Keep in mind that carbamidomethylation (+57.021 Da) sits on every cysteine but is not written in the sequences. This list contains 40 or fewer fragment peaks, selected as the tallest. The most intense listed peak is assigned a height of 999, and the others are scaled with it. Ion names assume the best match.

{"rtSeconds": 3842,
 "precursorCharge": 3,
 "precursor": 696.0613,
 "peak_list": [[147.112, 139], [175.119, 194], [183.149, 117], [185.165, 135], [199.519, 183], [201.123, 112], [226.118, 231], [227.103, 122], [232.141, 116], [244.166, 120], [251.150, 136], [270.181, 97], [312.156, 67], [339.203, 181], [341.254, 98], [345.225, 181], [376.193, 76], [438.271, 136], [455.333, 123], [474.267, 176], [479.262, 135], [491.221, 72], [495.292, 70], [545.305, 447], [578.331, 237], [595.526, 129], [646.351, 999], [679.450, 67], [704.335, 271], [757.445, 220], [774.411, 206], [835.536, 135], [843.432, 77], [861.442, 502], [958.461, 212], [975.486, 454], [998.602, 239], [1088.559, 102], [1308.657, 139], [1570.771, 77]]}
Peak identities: y(6) (646.351), y(8) (861.442), y(9) (975.486), y(5) (545.305), b(9) (998.602), int(PQ) (226.118), y(9)-NH3 (958.461), y(7) (774.411), y(1) (175.119), int(LPQ) (339.203), y(3) (345.225), y(4) (474.267), y(12) (1308.657), int(PQIV) (438.271), b(8) (835.536), y(2) (232.141), b(3) (341.254), int(IVG) (270.181), y(8)-H2O (843.432), int(PQIVG) (495.292), b(6) (679.450)
Top hit: VKLPQIVGYLNSQTAELGR
Confidence: 0.99
Modified residues: none
Matched intensity: 66%
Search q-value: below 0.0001
Neutral mass: 2085.162 Da
Residues whose order the peaks leave open: V1-L3, P4-I6

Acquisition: The sample is from Schistosoma mansoni. Conditions of this sample: material: esophageal fragment; time: adult, 45 days after mouse infection. Protease used: trypsin.